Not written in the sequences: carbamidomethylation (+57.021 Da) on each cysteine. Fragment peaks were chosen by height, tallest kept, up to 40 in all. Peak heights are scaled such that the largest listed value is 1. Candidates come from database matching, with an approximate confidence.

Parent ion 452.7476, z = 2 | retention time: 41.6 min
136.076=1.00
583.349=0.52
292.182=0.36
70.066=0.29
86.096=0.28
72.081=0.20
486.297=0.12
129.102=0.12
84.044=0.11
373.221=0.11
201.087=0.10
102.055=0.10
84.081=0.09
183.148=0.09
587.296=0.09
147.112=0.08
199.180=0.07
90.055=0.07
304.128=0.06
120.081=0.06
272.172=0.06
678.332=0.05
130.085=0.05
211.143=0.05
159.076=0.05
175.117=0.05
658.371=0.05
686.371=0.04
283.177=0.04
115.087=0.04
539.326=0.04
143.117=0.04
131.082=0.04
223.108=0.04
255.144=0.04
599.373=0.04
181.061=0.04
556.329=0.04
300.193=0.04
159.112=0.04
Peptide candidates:
- ASYPLTPR (99%)
Monoisotopic mass: 903.4814 Da
Matched intensity: 66%
Backbone bonds with an ion: 6 of 7
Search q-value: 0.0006
From protein: Methionine aminopeptidase 1 (MAP1, Q01662)
Protein positions: 90-97
Measured neutral mass: 903.481 Da
Order not fixed by the main ion series: A1-S2
What each peak is:
ion	m/z
y1 +R	175.117
y2 +P	272.172
y3 +T	373.221
y4 +L	486.297
y5 +P	583.349
y5(2+)	292.182
b2 +AS	159.076
y2-NH3	255.144
y5-H2O(2+)	283.177
b3-H2O	304.128
a2	131.082
int. PL-CO	183.148
int. PL	211.143
imm. P	70.066
imm. L/I	86.096
imm. Y	136.076

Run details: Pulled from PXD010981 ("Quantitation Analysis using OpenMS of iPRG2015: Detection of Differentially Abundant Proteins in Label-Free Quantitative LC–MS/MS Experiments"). The sample is from Saccharomyces cerevisiae. Benchmark study testing how statistical analysis affects the detection of differentially abundant proteins in label-free LC-MS/MS. Four samples with a constant yeast tryptic digest background were spiked with six proteins at different known amounts, and each sample was analysed in three acquisitions. This project holds the OpenMS analysis exported to mzTab. The sample: strain: S288c (ATCC 204508); material: tryptic digest of whole cells with spiked-in protein digests; spike-in mixture: sample 1. The sample was digested using trypsin. Spectra from Q Exactive, fragmentation method HCD.